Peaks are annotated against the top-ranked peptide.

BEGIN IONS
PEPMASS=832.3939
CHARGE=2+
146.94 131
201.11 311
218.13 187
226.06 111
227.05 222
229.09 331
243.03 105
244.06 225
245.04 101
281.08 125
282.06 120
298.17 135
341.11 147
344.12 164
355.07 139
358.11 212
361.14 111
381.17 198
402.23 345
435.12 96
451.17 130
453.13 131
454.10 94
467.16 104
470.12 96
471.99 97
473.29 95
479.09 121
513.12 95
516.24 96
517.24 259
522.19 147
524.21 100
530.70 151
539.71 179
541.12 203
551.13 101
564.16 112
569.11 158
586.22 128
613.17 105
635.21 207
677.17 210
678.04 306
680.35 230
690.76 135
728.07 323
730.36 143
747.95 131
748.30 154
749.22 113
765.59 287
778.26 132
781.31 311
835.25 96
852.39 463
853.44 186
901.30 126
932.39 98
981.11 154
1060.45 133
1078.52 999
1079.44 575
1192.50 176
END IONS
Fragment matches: 146.94: y_1, 218.13: y_2, 402.23: y_4, 517.24: y_5, 680.35: y_6, 781.31: y_7, 852.39: y_8, 1078.52: y_10, 539.71: y_10²⁺, 1192.50: y_11, 229.09: b_2, 344.12: b_3, 586.22: b_5, 1060.45: y_10-H2O, 569.11: b_5-NH3, 201.11: a_2, 853.44: y_8 iso1, 1079.44: y_10 iso1
ID: VEDQNPEATYDALAK
Assignment confidence: 99%
PTMs: none
Formula: C71H110N18O28
Error: -0.3 ppm
Intensity explained: 44%
Bonds covered: 11 of 14
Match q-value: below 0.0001
From protein: Chaperone protein ClpB (clpB, Q10YU4)
Protein positions: 167-181
Species: Trichodesmium erythraeum

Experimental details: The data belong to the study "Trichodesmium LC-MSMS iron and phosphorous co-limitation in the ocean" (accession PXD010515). In terms of species, the sample is from Trichodesmium erythraeum IMS101. The sample: strain: IMS101. Digestion of the proteins employed trypsin. Measured on Orbitrap Fusion. Expect fragment mass errors of up to 0.5 m/z.